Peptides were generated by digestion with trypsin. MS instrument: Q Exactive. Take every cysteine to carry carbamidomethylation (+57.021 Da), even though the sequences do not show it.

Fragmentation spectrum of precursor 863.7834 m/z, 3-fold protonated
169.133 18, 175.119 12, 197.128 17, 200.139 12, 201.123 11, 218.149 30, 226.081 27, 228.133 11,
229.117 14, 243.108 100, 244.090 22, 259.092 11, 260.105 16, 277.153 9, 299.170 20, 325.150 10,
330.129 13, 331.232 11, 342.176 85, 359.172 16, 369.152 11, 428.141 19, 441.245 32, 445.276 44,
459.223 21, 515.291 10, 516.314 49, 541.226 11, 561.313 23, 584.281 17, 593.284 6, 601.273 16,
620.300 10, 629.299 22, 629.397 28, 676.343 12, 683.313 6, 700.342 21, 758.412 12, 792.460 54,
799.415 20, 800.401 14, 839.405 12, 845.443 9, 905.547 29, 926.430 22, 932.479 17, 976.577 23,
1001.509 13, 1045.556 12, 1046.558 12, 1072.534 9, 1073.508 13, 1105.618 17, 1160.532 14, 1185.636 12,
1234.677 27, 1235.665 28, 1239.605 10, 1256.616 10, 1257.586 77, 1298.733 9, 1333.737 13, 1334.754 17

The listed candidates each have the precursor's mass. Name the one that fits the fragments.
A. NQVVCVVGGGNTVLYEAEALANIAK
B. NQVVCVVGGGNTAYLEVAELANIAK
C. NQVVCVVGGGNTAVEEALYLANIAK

NQVVCVVGGGNTAVEEALYLANIAK, labeled C. Matched ions (b and y): 12 for A, 13 for B and 18 for C.

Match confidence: confident
Peak labels:
  200.14 y2-H2O
  201.12 y2-NH3
  218.15 y2
  226.08 b2-NH3
  228.13 int. QV
  229.12 int. VE
  243.11 b2
  259.09 int. EE
  260.11 int. VC
  277.15 int. LY
  299.17 int. LAN
  325.15 b3-NH3
  330.13 int. EEA
  331.23 y3
  342.18 b3
  359.17 int. VVC
  441.25 b4
  445.28 y4
  516.31 y5
  601.27 b5
  629.40 y6
  683.31 b6-NH3
  700.34 b6
  792.46 y7
  799.42 b7
  839.41 b8-NH3
  905.55 y8
  976.58 y9
  1105.62 y10
  1234.68 y11
  1256.62 b13
  1333.74 y12
Apparently also in the isolation window: DQDSLPVFDTSEPSFSYDSLWR (3+), giving y1 175.12, y4 561.31, y5 676.34, y7 926.43, y8 1073.51, y9 1160.53, y10 1257.59